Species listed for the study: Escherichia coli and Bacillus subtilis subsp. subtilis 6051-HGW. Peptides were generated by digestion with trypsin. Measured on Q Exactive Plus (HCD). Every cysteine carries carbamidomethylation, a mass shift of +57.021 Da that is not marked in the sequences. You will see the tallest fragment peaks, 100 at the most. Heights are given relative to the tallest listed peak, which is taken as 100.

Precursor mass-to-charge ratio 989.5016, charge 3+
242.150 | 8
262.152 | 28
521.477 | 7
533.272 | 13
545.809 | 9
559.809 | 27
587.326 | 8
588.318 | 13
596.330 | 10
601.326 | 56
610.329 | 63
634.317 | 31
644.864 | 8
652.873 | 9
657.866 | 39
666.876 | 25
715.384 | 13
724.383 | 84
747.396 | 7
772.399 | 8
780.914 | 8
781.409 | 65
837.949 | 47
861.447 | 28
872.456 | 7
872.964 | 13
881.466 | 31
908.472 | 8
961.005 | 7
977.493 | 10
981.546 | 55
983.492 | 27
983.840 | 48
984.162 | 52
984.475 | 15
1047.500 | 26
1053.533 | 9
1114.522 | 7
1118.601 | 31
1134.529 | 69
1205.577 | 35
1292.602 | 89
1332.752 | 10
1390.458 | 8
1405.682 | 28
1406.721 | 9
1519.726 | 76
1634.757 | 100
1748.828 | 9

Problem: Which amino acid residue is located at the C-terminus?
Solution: R = arginine.

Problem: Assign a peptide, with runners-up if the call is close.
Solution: LGAVQNRLEHTIN[+0.9840]NLSASGENLTAAESR (very likely, 95%)

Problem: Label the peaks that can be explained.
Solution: y2 at 262.152, y5 at 533.272, y6 at 634.317, y7 at 747.396, y8 at 861.447, y10 at 1047.500, y11 at 1134.529, y12 at 1205.577, y13 at 1292.602, y14 at 1405.682, y15 at 1519.726, y16 at 1634.757, y21^2 at 1114.522, b3 at 242.150, b9 at 981.546, b10 at 1118.601, b10^2 at 559.809, b11^2 at 610.329, b12 at 1332.752, b12^2 at 666.876, b13^2 at 724.383, b14^2 at 781.409, b15^2 at 837.949, b16^2 at 881.466, b20^2 at 1053.533, y19-18^2 at 984.475, b11-18^2 at 601.326, b12-18^2 at 657.866, b13-18^2 at 715.384, b14-18^2 at 772.399, b16-18^2 at 872.456, b16-17^2 at 872.964, b17-17^2 at 908.472, precursor-18^3 at 983.492, precursor-17^3 at 983.840

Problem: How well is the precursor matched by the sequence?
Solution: The theoretical m/z is 989.5024, which gives an error of -0.8 ppm.